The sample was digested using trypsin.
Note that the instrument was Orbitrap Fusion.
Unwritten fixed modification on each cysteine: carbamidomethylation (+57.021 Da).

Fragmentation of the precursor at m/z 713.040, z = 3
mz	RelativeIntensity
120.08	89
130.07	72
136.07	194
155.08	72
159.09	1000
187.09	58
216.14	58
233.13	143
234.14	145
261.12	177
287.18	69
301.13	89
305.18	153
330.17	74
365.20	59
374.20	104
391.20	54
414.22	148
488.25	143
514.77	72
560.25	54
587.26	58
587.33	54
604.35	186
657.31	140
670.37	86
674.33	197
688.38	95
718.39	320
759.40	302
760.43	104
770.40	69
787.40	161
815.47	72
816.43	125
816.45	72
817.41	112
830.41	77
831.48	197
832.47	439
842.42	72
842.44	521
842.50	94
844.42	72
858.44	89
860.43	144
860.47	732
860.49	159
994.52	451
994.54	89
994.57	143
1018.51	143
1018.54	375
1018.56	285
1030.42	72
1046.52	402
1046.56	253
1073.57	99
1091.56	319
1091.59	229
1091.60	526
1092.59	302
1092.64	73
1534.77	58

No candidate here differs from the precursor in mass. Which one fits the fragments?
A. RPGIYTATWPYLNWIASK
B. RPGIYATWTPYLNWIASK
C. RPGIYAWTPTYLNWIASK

Answer A: RPGIYTATWPYLNWIASK.

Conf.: 99%
Matched peaks:
| m/z | ion |
|---|---|
| 136.07 | immonium Y |
| 159.09 | immonium W |
| 216.14 | y2-H2O |
| 287.18 | y3-H2O |
| 305.18 | y3 |
| 391.20 | int(YLN) |
| 514.77 | b9-H2O 2+ |
| 587.33 | b5 |
| 604.35 | y5 |
| 670.37 | b6-H2O |
| 688.38 | b6 |
| 718.39 | y6 |
| 831.48 | y7 |
| 832.47 | a8 |
| 842.44 | b8-H2O |
| 860.43 | b14 2+ |
| 860.47 | b8 |
| 994.54 | y8 |
| 1046.56 | b9 |
| 1073.57 | y9-H2O |
| 1091.59 | y9 |
| 1092.59 | y9 iso1 |